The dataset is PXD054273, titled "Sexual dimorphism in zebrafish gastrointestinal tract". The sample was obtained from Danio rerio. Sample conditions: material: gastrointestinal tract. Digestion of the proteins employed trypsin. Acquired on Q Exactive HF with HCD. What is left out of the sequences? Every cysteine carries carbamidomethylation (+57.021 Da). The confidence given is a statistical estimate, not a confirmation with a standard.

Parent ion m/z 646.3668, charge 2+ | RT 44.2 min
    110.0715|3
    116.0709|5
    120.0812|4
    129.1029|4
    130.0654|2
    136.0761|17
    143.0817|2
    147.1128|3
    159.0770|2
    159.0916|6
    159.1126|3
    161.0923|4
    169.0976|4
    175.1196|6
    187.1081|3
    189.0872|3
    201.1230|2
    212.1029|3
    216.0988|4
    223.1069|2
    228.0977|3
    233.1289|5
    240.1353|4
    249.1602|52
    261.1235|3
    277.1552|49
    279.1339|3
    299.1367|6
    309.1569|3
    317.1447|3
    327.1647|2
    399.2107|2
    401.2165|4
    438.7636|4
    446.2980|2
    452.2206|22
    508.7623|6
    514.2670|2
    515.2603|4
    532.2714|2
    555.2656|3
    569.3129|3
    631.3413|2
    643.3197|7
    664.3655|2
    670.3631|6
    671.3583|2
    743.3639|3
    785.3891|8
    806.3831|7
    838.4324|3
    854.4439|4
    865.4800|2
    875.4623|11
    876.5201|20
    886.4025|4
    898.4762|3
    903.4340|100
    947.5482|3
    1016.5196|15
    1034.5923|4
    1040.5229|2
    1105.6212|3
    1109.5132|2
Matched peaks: {"y1": 147.1128, "y4": 446.2980, "y8": 876.5201, "y8++": 438.7636, "y9": 947.5482, "y10": 1034.5923, "y11": 1105.6212, "b2": 187.1081, "y1-H2O": 129.1029, "b2-H2O": 169.0976, "b3-H2O": 240.1353, "b4-H2O": 327.1647, "a2": 159.1126, "immonium Y": 136.0761}
Likeliest peptide: VSASAPGYLTVVK
Certainty: near certain
Modified residues: none
Calculated mass: 1290.7184 Da
Error: +0.5 ppm
Share of listed intensity explained: 16%
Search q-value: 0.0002
From protein: Carboxypeptidase E (cpe, Q6NSM5)
Further peaks fit a co-eluting peptide: YIIPYQNPER, 2+, precursor 646.84. Ions: y1 175.1196, b2 277.1552, y3 401.2165, y4 515.2603, y5 643.3197, y6 806.3831, y7 903.4340, y8 1016.5196